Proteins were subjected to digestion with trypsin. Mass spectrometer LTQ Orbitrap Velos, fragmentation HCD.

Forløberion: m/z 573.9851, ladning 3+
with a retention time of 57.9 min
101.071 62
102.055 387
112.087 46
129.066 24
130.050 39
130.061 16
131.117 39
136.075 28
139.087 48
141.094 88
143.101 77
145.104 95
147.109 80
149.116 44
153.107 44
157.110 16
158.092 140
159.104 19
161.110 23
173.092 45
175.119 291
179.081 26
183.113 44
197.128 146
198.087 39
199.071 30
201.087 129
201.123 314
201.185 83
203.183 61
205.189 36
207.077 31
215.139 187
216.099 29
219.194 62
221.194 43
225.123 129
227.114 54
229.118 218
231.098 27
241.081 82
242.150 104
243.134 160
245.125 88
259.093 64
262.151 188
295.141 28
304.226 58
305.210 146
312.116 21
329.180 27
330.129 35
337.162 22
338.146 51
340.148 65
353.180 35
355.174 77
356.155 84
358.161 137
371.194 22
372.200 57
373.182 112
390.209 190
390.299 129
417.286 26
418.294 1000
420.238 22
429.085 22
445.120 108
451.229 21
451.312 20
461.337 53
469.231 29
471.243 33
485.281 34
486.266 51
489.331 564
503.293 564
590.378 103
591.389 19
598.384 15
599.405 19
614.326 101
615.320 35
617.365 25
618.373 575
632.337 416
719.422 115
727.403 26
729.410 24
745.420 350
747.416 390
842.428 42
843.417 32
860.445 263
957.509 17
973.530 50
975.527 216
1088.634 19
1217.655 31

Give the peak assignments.
y1 +R (175.119); y2 +S (262.151); y3 +Q (390.209); y4 +L (503.293); y5 +E (632.337); y6 +L (745.420); y7 +D (860.445); y8 +L (973.530); b1 +(itraq8)-L (418.294); b2 +A (489.331); b3 +E (618.373); b4 +E (747.416); b6 +LD (975.527); b8 +LE (1217.655); y1-H2O (157.110); y1-NH3 (158.092); y2-NH3 (245.125); y3-H2O (372.200); y3-NH3 (373.182); y4-H2O (485.281); y4-NH3 (486.266); y5-H2O (614.326); y6-H2O (727.403); y7-H2O (842.428); y7-NH3 (843.417); b4-H2O (729.410); b6-H2O (957.509); a1 (390.299); a2 (461.337); a3 (590.378); a4 (719.422); int(AE-CO) (173.092); int(QS-H2O) (198.087); int(AE) (201.087); int(LD-CO) (201.123); int(EL-CO) (215.139); int(QS) (216.099); int(EL-H2O) (225.123); int(LD) (229.118); int(EE-CO) (231.098); int(EE-H2O) (241.081); int(LQ) (242.150); int(EL) (243.134); int(EE) (259.093); int(AEE-H2O) (312.116); int(LQS) (329.180); int(AEE) (330.129); int(ELD-H2O) (340.148); int(ELQ-H2O) (353.180); int(ELD) (358.161); int(ELQ) (371.194); int(ELDL) (471.243); immonium Q (101.071); immonium E (102.055); immonium R-NH3 (112.087); whole tag (305.210); a3+i (591.389); y5-H2O+i (615.320)

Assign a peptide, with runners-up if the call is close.
(itraq8)-LAEELDLELQSR (secure, 99%)

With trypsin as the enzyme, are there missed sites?
The peptide contains none.